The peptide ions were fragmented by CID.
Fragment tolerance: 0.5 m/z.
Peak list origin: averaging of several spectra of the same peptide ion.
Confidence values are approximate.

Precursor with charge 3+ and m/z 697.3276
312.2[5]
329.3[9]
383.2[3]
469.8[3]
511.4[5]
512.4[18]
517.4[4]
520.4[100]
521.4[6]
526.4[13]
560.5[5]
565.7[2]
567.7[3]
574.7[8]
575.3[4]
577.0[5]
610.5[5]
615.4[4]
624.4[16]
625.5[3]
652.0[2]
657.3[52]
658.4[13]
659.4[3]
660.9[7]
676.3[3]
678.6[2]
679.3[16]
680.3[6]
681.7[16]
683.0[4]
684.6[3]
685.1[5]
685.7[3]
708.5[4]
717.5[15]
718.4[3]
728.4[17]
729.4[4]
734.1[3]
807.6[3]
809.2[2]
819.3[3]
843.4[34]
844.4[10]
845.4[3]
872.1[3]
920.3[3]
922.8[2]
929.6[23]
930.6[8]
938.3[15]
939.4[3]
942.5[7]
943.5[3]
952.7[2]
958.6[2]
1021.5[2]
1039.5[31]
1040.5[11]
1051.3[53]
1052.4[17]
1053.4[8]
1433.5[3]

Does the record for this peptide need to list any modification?
Affirmative: oxidation on M5.

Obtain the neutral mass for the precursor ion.
2088.961 Da [(m/z − 1.00728) × 3].

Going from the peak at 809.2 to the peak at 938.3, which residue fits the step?
The gap amounts to 129.1; the matching residue is glutamate (E) at residue mass 129.0.

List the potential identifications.
TMDEM[Oxidation]GKEIPVDAPWQAR
Chance of being right: 99%

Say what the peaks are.
| m/z | ion |
|---|---|
| 657.3 | y(5)+ |
| 329.3 | y(5)++ |
| 728.4 | y(6)+ +A |
| 843.4 | y(7)+ +D |
| 942.5 | y(8)+ +V |
| 1039.5 | y(9)+ +P |
| 520.4 | y(9)++ |
| 577.0 | y(10)++ +I |
| 734.1 | y(13)++ +GKE |
| 807.6 | y(14)++ +M[Oxidation] |
| 872.1 | y(15)++ +E |
| 929.6 | y(16)++ +D |
| 809.2 | b(7)+ |
| 938.3 | b(8)+ +E |
| 469.8 | b(8)++ |
| 1051.3 | b(9)+ +I |
| 526.4 | b(9)++ |
| 574.7 | b(10)++ +P |
| 624.4 | b(11)++ +V |
| 681.7 | b(12)++ +D |
| 1433.5 | b(13)+ +A |
| 717.5 | b(13)++ |
| 958.6 | b(17)++ |
| 1021.5 | y(9)-H2O+ |
| 920.3 | b(8)-H2O+ |
| 658.4 | y(5)+ M+1 |
| 729.4 | y(6)+ M+1 |
| 844.4 | y(7)+ M+1 |
| 939.4 | b(8)+ M+1 |
| 943.5 | y(8)+ M+1 |
| 1040.5 | y(9)+ M+1 |
| 1052.4 | b(9)+ M+1 |